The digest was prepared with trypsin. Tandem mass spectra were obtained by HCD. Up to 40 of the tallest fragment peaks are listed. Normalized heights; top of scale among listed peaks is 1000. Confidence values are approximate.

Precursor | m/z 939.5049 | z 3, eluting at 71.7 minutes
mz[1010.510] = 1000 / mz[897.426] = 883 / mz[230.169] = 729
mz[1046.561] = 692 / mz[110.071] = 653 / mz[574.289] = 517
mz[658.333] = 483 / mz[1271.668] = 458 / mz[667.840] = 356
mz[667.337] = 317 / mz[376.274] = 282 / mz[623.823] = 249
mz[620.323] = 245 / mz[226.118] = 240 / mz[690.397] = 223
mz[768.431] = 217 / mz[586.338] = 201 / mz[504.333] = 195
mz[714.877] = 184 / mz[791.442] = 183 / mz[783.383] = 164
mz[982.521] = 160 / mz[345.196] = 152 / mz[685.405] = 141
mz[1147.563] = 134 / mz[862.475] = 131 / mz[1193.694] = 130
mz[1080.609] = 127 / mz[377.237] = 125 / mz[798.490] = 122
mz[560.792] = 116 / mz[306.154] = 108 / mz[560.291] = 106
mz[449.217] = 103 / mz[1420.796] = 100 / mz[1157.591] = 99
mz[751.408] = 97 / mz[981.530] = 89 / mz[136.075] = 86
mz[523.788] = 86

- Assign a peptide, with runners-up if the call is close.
  1. (tmt)-ENFYNIHVSLVPQPSATGEQK(tmt), 0.99

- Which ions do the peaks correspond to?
  b6 at 1010.51; b5 at 897.43; whole tag at 230.17; y8 at 1046.56; imm(H) at 110.07; b7^2 at 574.29; b9-18^2 at 658.33; y10 at 1271.67; b9^2+i at 667.84; b9^2 at 667.34; y1 at 376.27; b8^2 at 623.82; b3 at 620.32; PQ internal at 226.12; y4 at 690.40; y2 at 504.33; b10-18^2 at 714.88; y5 at 791.44; b4 at 783.38; a6 at 982.52; b7 at 1147.56; y6 at 862.48; y9-17 at 1157.59; imm(Y) at 136.08; y8^2 at 523.79

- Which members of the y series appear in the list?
  y1, y2, y4, y5, y6, y8 and y10.

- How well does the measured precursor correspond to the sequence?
  The mass error is +0.7 ppm, as the calculated m/z is 939.5043.

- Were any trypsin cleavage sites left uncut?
  No missed sites.